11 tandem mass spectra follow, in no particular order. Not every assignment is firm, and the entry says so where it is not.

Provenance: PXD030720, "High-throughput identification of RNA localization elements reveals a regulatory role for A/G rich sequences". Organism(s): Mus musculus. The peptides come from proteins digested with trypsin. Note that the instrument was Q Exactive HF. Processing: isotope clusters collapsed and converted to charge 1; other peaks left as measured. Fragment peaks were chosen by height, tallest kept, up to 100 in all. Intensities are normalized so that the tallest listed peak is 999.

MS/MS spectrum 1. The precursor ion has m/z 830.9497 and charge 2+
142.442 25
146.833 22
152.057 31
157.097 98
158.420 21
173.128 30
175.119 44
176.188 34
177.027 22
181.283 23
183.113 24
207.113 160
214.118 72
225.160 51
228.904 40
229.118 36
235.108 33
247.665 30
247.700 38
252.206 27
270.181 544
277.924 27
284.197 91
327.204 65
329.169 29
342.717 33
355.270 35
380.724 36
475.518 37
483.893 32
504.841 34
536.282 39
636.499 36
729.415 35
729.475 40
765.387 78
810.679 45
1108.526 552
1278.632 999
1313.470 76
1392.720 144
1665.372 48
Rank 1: GVLLGIDDLQTNQFK - 0.90
Elemental formula: C74H121N19O24
Backbone bonds with an ion: 6 of 14
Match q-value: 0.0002
Identified fragments: 536.28 y4, 765.39 y6 +QT, 1108.53 y9 +DDL, 1278.63 y11 +GI, 157.10 b2 +GV, 270.18 b3 +L, 229.12 internal ID, 284.20 internal LLG

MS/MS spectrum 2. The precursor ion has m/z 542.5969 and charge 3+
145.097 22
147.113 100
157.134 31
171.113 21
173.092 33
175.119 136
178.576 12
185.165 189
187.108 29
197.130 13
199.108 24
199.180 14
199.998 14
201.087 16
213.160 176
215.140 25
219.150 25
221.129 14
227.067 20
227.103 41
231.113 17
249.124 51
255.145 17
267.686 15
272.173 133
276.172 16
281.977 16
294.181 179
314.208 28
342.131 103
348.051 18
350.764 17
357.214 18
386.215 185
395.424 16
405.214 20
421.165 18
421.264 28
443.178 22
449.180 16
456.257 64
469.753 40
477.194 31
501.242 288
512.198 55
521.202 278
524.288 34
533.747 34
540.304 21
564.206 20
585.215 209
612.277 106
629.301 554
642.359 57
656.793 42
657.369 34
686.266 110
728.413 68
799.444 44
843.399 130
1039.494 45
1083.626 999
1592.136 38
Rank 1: VLTPEDQDVQDNPR - 0.99
Elemental formula: C67H108N20O27
Backbone bonds with an ion: 9 of 13
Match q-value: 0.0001
Identified fragments: 175.12 y1 +R, 272.17 y2 +P, 386.22 y3 +N, 501.24 y4 +D, 629.30 y5 +Q, 843.40 y7 +DV, 656.79 y11++, 213.16 b2 +VL, 314.21 b3 +T, 540.30 b5 +PE, 255.15 y2-NH3, 612.28 y5-NH3, 185.17 a2, 342.13 internal PED, 443.18 internal TPED, 585.22 internal PEDQD

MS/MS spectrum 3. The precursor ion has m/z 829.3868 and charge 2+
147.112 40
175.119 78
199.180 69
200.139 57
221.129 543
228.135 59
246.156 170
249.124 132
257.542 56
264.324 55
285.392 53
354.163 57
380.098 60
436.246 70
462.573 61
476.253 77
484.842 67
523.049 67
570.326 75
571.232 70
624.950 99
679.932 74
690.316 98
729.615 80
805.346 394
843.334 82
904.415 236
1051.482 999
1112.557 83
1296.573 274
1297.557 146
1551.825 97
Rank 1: TFLNMFVDSNQDAR - 0.99
Elemental formula: C71H108N20O24S
Backbone bonds with an ion: 9 of 13
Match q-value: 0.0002
Identified fragments: 175.12 y1 +R, 246.16 y2 +A, 690.32 y6, 805.35 y7 +D, 904.42 y8 +V, 1051.48 y9 +F, 1296.57 y11 +NM, 249.12 b2 +TF, 476.25 b4 +LN, 221.13 a2, 200.14 internal LN-CO, 228.14 internal LN

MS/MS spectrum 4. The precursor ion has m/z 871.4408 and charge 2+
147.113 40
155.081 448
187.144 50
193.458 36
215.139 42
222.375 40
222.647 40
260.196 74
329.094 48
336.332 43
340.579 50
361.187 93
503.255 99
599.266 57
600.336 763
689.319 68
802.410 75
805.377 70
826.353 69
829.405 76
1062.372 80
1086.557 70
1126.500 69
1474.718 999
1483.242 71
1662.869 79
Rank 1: GPLPSGFSAVNDPQDIK - 0.90
Elemental formula: C77H120N20O26
Backbone bonds with an ion: 6 of 16
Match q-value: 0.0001
Identified fragments: 147.11 y1 +K, 260.20 y2 +I, 600.34 y5 +PQD, 829.41 y7 +ND, 1474.72 y14, 155.08 b2 +GP

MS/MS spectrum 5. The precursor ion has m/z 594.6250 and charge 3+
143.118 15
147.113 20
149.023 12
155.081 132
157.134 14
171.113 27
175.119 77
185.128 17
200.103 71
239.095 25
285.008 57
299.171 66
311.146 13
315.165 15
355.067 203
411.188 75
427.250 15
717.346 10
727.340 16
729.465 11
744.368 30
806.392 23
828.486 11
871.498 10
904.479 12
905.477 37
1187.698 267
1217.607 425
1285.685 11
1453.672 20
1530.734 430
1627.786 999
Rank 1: GPPPTDPYGRPPPYDR - 0.90
Elemental formula: C81H116N22O24
Backbone bonds with an ion: 6 of 15
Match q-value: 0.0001
Identified fragments: 175.12 y1 +R, 744.37 y6, 1217.61 y10, 717.35 y12++ +TD, 1530.73 y13 +P, 1627.79 y14 +P, 155.08 b2 +GP, 727.34 y6-NH3, 411.19 internal PPTD

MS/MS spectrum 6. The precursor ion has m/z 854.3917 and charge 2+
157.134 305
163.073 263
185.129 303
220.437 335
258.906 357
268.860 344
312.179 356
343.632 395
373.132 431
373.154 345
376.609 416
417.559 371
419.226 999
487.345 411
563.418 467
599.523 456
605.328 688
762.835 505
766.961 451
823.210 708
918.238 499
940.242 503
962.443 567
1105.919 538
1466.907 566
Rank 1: ALTGDSNSGGQDSVGSQK - 0.60
Identified fragments: 419.23 y4, 605.33 y6 +SV, 962.44 y10, 185.13 b2 +AL, 157.13 a2

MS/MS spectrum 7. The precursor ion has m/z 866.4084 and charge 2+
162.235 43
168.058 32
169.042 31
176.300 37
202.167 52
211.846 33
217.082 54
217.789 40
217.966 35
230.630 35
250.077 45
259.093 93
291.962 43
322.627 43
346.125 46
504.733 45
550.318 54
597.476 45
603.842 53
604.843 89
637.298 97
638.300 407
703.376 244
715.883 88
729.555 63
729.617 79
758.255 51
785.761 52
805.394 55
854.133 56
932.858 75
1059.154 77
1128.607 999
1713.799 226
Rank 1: EESEEPEAKPFSAGPK - 0.90
Elemental formula: C75H114N18O29
Backbone bonds with an ion: 4 of 15
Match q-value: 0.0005
Identified fragments: 703.38 y7, 1128.61 y11, 259.09 b2 +EE, 346.13 b3 +S

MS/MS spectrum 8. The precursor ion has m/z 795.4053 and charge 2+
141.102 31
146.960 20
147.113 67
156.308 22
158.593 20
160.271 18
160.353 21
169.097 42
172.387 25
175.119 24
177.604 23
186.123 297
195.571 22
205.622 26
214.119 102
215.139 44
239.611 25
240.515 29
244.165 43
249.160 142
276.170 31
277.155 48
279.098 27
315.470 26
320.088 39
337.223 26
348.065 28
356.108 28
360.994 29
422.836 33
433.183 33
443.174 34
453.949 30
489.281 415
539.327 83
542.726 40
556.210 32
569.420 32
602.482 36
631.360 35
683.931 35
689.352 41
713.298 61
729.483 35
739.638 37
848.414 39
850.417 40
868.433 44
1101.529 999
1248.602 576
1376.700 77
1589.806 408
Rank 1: NVKFPEEDEILEK - 0.90
Elemental formula: C71H112N16O25
Backbone bonds with an ion: 5 of 12
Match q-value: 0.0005
Identified fragments: 147.11 y1 +K, 631.36 y5, 1101.53 y9, 1248.60 y10 +F, 1376.70 y11 +K, 214.12 b2 +NV, 489.28 b4 +KF, 186.12 a2, 1589.81 precursor, 276.17 internal KF, 713.30 internal PEEDEI

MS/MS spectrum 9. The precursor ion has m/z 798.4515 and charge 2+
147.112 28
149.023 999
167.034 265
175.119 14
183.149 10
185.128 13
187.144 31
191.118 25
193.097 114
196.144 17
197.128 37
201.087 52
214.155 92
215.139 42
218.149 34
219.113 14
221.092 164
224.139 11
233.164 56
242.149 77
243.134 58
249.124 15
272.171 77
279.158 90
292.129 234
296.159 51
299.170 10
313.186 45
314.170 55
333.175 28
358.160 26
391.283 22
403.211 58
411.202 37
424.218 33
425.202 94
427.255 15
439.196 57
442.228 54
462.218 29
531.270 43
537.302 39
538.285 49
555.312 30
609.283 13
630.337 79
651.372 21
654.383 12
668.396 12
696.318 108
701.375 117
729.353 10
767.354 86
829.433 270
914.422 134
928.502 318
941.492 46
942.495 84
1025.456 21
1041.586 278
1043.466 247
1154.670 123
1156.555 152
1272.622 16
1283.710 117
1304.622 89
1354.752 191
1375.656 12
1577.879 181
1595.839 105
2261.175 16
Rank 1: QLAELLVQAVQMPR - 0.99
Elemental formula: C70H122N20O20S
Backbone bonds with an ion: 12 of 13
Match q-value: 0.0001
Identified fragments: 175.12 y1 +R, 272.17 y2 +P, 403.21 y3 +M, 531.27 y4 +Q, 630.34 y5 +V, 701.38 y6 +A, 829.43 y7 +Q, 928.50 y8 +V, 1041.59 y9 +L, 1154.67 y10 +L, 1283.71 y11 +E, 1354.75 y12 +A, 242.15 b2 +QL, 313.19 b3 +A, 442.23 b4 +E, 555.31 b5 +L, 668.40 b6 +L, 224.14 b2-H2O, 296.16 b3-NH3, 424.22 b4-H2O, 425.20 b4-NH3, 537.30 b5-H2O, 538.29 b5-NH3, 651.37 b6-NH3, 214.16 a2, 299.17 internal VQA, 314.17 internal LAE, 427.26 internal LAEL

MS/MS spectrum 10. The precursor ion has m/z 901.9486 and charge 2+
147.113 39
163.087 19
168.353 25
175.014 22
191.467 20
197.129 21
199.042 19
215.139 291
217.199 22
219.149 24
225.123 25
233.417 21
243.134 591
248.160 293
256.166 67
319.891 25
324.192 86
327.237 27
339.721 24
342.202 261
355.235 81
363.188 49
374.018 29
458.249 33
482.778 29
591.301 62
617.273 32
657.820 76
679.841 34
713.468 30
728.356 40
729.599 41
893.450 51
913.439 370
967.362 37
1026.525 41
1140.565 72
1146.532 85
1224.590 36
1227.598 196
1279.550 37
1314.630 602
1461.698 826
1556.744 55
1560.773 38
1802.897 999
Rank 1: ELVFSSNIGQHDLDTK - 0.99
Elemental formula: C78H123N21O28
Backbone bonds with an ion: 12 of 15
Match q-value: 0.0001
Identified fragments: 147.11 y1 +K, 248.16 y2 +T, 363.19 y3 +D, 591.30 y5 +DL, 728.36 y6 +H, 913.44 y8 +GQ, 1026.53 y9 +I, 1140.57 y10 +N, 1227.60 y11 +S, 1314.63 y12 +S, 657.82 y12++, 1461.70 y13 +F, 1560.77 y14 +V, 243.13 b2 +EL, 342.20 b3 +V, 225.12 b2-H2O, 324.19 b3-H2O, 215.14 a2, 1802.90 precursor

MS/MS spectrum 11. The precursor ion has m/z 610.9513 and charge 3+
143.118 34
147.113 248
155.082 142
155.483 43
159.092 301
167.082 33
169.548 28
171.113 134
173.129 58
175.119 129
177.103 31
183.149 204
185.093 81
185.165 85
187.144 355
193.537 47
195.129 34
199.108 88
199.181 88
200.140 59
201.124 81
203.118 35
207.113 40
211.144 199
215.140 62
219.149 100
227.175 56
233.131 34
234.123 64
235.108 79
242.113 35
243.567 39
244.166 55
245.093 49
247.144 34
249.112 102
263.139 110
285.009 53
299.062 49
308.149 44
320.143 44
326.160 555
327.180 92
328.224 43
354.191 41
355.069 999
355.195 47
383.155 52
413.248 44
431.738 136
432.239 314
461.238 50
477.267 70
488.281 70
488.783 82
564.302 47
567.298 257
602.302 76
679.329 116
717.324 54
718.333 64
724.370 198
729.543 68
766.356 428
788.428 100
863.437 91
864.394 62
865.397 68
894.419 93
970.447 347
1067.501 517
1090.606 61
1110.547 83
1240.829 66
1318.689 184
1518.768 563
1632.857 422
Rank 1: ESSPLYSPGFSDSTSAAK - 0.90
Elemental formula: C79H119N19O31
Backbone bonds with an ion: 7 of 17
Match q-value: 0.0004
Identified fragments: 147.11 y1 +K, 477.27 y5, 564.30 y6 +S, 679.33 y7 +D, 766.36 y8 +S, 970.45 y10 +GF, 1067.50 y11 +P, 200.14 y2-H2O, 201.12 y2-NH3, 383.16 b4-H2O